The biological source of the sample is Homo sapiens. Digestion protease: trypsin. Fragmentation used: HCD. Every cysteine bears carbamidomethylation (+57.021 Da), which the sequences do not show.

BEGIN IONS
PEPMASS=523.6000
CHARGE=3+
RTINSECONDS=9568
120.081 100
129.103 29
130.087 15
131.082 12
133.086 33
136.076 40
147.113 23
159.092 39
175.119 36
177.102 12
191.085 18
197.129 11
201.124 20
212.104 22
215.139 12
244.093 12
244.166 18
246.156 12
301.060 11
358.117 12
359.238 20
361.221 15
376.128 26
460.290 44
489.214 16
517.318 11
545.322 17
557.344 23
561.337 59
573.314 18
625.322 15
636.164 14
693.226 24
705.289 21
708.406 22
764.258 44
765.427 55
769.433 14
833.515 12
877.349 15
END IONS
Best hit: CSQLTDVGFTTLAR (prob. 0.90)
Molecular formula: C66H109N19O23S; Precursor mass error: +7.5 ppm; Matched intensity: 46%; Bonds covered: 10 of 13; Taxon: Homo sapiens; Neutral mass: 1567.778 Da
Peak labels: [(120.08, "immonium F"), (175.12, "y(1)"), (197.13, "internal-LT-H2O"), (215.14, "internal-LT"), (246.16, "y(2)"), (358.12, "b(3)-H2O"), (359.24, "y(3)"), (376.13, "b(3)"), (460.29, "y(4)"), (489.21, "b(4)"), (561.34, "y(5)"), (705.29, "b(6)"), (708.41, "y(6)"), (765.43, "y(7)")]